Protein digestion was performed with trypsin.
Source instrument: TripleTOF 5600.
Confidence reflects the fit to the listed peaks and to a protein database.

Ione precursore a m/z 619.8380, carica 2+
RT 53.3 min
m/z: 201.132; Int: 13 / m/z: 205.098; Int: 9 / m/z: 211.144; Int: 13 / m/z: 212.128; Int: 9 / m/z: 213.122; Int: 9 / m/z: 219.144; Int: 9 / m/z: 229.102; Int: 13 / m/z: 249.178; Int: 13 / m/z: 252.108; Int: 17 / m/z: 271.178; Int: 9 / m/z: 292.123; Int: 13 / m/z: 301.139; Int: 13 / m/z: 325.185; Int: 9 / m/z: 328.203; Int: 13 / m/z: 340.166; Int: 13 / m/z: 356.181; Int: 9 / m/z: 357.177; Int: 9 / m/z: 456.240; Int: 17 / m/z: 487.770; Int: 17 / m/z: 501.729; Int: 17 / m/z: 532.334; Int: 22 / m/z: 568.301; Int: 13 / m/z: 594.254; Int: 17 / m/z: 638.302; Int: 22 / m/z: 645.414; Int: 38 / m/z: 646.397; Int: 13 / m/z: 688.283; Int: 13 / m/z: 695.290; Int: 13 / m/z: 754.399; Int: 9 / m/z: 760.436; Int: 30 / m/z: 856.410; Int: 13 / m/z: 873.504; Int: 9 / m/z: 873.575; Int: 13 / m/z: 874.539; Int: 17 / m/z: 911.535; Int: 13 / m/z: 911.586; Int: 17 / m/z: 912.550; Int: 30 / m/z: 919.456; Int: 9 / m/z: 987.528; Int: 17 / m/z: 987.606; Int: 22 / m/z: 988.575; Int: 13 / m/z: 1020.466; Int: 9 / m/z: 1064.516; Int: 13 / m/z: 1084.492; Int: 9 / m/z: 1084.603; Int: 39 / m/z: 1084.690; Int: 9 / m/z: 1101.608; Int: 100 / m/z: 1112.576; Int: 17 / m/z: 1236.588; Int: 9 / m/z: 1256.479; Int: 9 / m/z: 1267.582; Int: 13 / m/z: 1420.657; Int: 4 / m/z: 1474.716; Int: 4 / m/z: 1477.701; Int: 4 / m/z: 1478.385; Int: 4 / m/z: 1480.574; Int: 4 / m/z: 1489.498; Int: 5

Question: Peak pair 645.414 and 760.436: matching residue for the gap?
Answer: The spacing comes out at 115.022. That corresponds to aspartate (D), residue mass 115.027.

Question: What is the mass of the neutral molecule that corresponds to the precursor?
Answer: 1237.661 Da, which is the difference m/z − 1.00728 multiplied by 2.

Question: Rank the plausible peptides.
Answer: HNNIDIMIIR
Assignment confidence: high
Runners-up: -

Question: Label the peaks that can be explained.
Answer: 252.108: b(2); 271.178: y(2)-NH3; 532.334: y(4); 594.254: b(5); 645.414: y(5); 760.436: y(6); 1084.603: y(9)-NH3; 1101.608: y(9)

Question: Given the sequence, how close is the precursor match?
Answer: m/z (calc) = 619.8373; error = +1.1 ppm.

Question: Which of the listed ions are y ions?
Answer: y4, y5, y6 and y9.

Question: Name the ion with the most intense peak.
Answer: The peak at m/z 1101.608 comes from y(9), that is, the last 9 residues (NNIDIMIIR), charge 1+.

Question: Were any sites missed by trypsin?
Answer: None were missed.